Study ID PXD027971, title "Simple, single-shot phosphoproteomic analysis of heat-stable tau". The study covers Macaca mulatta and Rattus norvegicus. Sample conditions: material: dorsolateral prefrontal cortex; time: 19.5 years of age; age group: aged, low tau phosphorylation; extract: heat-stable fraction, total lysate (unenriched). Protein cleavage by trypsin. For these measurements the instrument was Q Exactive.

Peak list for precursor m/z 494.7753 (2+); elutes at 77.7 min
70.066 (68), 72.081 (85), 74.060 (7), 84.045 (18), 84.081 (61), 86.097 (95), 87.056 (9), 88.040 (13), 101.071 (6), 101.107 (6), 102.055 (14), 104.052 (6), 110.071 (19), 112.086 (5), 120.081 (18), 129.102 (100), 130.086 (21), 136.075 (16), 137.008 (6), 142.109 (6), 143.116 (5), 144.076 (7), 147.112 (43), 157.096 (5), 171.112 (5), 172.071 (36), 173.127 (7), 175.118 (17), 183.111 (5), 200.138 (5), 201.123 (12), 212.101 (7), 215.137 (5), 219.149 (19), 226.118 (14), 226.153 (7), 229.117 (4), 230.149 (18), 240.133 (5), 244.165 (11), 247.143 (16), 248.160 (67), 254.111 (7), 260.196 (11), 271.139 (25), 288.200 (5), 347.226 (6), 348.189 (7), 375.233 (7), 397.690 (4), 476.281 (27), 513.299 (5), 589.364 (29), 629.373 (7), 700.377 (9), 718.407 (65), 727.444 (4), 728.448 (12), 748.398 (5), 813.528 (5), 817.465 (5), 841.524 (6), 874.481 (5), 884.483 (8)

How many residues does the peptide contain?
Residue count: 9.

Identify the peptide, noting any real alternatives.
1) NGVELTSLR, probability 0.99

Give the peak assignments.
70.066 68 unknown
72.081 85 V immonium
74.060 7 T immonium
84.045 18 E-H2O immonium
84.081 61 unknown
86.097 95 L/I immonium
87.056 9 a1
88.040 13 unknown
101.071 6 unknown
101.107 6 unknown
102.055 14 E immonium
104.052 6 unknown
110.071 19 unknown
112.086 5 R-NH3 immonium
120.081 18 unknown
129.102 100 unknown
130.086 21 unknown
136.075 16 unknown
137.008 6 unknown
142.109 6 unknown
143.116 5 unknown
144.076 7 a2
147.112 43 unknown
157.096 5 unknown
171.112 5 unknown
172.071 36 b2
173.127 7 unknown
175.118 17 y1
183.111 5 unknown
200.138 5 unknown
201.123 12 unknown
212.101 7 unknown
215.137 5 unknown
219.149 19 unknown
226.118 14 unknown
226.153 7 unknown
229.117 4 unknown
230.149 18 unknown
240.133 5 unknown
244.165 11 unknown
247.143 16 unknown
248.160 67 unknown
254.111 7 b3-NH3
260.196 11 unknown
271.139 25 b3
288.200 5 y2
347.226 6 unknown
348.189 7 unknown
375.233 7 y3
397.690 4 unknown
476.281 27 y4
513.299 5 unknown
589.364 29 y5
629.373 7 unknown
700.377 9 unknown
718.407 65 y6
727.444 4 unknown
728.448 12 unknown
748.398 5 unknown
813.528 5 unknown
817.465 5 unknown
841.524 6 unknown
874.481 5 unknown
884.483 8 unknown

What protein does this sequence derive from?
GRIP1 associated protein 1 (GRIPAP1, F7CHA7, Macaca mulatta), residues 46 to 54 (other genes whose proteins hold it: 1).

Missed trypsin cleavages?
Zero.

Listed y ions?
y1, y2, y3, y4, y5 and y6.